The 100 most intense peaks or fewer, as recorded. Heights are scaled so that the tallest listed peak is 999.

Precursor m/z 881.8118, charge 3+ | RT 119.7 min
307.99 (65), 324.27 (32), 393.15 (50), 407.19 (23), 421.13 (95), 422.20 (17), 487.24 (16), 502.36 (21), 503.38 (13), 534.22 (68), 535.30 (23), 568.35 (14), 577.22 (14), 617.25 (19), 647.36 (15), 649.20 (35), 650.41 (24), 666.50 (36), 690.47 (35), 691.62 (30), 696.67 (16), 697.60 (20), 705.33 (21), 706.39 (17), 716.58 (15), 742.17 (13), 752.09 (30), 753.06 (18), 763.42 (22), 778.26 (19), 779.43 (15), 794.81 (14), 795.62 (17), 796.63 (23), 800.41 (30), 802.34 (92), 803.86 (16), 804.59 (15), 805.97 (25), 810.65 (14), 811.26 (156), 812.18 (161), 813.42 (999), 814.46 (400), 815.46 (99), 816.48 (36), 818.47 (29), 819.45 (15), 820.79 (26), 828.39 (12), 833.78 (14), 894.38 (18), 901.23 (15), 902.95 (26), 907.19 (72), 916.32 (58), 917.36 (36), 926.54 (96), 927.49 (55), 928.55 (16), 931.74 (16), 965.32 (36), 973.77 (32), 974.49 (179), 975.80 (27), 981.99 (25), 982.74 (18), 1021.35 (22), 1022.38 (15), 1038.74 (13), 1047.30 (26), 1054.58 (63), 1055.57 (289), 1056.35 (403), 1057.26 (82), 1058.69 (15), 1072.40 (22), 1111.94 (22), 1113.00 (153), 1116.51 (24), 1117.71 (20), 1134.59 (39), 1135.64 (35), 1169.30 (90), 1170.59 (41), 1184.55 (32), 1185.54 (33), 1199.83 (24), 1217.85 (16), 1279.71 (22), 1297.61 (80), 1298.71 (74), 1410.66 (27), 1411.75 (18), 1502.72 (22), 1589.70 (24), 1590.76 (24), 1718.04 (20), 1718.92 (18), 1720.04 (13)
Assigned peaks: 502.36 = y4, 813.42 = y7, 407.19 = y7(2+), 926.54 = y8, 1054.58 = y9, 1502.72 = y13, 752.09 = y13(2+), 974.49 = y17(2+), 1055.57 = y18(2+), 1111.94 = y19(2+), 812.18 = y21(3+), 307.99 = b3, 421.13 = b4, 534.22 = b5, 1589.70 = b14, 422.20 = b4+i, 535.30 = b5+i, 814.46 = y7+i, 927.49 = y8+i, 1590.76 = b14+i
Putative peptide: (pyro)-QVPLIYC(cam)GVKGYLDKIPVDRVVE (confidence 0.99)
Elemental formula: C122H195N29O34S; Calculated monoisotopic mass: 2642.4142 Da; Mass error: -0.2 ppm; Bonds covered: 10 of 22; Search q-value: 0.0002; Protein's organism: Schizosaccharomyces pombe; Order taken from the database: Q1-V2, C7-K10, G11-D14, P17-D19, R20-E23

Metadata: The specimen is from Schizosaccharomyces pombe OY26. Recorded for this sample: strain: oy26; material: whole cell lysate; extract: in-gel digest with GluC. Protease: Glu-C. Measured on LTQ Orbitrap Elite (CID). Expect fragment mass errors of up to 0.5 m/z.